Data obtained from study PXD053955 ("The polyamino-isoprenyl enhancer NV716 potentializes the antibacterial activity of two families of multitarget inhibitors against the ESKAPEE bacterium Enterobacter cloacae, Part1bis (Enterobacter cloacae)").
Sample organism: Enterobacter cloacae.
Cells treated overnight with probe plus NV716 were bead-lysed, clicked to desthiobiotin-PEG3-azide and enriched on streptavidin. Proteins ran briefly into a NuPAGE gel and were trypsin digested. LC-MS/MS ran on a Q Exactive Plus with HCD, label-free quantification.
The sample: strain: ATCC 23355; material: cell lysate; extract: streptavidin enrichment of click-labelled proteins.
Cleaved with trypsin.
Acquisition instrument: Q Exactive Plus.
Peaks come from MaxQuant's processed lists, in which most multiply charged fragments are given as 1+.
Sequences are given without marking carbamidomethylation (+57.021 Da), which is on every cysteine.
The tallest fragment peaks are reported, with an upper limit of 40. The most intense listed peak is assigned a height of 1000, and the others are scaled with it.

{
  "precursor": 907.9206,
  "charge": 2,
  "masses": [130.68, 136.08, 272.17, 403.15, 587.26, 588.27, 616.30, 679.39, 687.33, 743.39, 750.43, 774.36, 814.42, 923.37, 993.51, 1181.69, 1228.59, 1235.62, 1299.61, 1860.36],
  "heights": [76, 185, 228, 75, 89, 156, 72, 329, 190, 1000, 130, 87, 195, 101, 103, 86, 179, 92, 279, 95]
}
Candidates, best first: {"LADSEAGNDQAPVQM[Oxidation]PR": 0.90}
Modified residues: oxidation on M15; Precursor mass error: +0.1 ppm; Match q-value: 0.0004; Precursor neutral mass: 1813.827 Da; Residues the ladder does not order: L1-E5, G7-Q10, P12-M15, P16-R17
Fragment annotation: {"743.39": "y6", "679.39": "y6-CH4SO", "1299.61": "y12", "272.17": "y2", "814.42": "y7", "1228.59": "y11", "750.43": "y7-CH4SO", "993.51": "y9-CH4SO", "1235.62": "y12-CH4SO", "587.26": "b6", "403.15": "internal ADSE"}